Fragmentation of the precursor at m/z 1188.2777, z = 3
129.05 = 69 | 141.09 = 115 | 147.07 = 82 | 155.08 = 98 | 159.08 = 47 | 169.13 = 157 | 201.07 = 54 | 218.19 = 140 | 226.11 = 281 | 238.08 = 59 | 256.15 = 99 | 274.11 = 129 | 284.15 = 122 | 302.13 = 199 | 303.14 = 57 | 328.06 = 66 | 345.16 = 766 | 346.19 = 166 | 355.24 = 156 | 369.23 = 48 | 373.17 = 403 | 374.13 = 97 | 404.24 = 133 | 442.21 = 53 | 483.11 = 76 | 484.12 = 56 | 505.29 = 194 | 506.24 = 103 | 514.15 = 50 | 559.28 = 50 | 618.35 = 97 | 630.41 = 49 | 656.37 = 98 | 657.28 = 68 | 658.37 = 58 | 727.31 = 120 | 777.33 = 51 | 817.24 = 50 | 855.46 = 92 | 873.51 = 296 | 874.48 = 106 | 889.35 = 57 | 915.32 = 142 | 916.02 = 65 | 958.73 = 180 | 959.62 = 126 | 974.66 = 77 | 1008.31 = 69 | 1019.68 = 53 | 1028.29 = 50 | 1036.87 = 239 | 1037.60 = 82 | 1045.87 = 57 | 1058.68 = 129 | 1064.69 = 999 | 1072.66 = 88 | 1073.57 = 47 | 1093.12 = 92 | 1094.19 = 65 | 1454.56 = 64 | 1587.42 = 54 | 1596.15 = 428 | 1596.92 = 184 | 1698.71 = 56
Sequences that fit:
- APGFPWAQYMQTLGVSGRPAYLVAQPSAITGEAK, probability 0.99
PTMs: none
Molecular formula: C163H248N42O46S
Monoisotopic mass: 3561.8079 Da
Error: +1.0 ppm
Bond coverage: 20 of 33
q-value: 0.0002
Identified fragments: 129.05 (y1-H2O), 141.09 (a2), 147.07 (y1), 159.08 (imm W), 169.13 (b2), 201.07 (y2-NH3), 218.19 (y2), 226.11 (b3), 345.16 (y7²⁺ or a4), 355.24 (b4-H2O), 373.17 (b4), 374.13 (b4 iso1), 404.24 (y4), 442.21 (a5), 505.29 (y5), 618.35 (y6), 656.37 (b6), 727.31 (b7), 855.46 (b8), 873.51 (y9), 874.48 (y9 iso1), 915.32 (y18²⁺), 958.73 (y19²⁺), 974.66 (b18²⁺), 1008.31 (y20²⁺), 1036.87 (y21²⁺), 1058.68 (b20²⁺), 1064.69 (y30³⁺), 1072.66 (y11), 1073.57 (y11 iso1), 1093.12 (y22²⁺), 1454.56 (y28²⁺), 1596.15 (y30²⁺)

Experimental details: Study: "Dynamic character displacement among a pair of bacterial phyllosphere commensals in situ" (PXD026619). Species listed for the study: Rhizobium sp. Leaf68 and Sphingomonas sp. Leaf257. Digestion enzyme: trypsin. These are HCD spectra acquired on Orbitrap Fusion. Expect fragment mass errors of up to 0.5 m/z.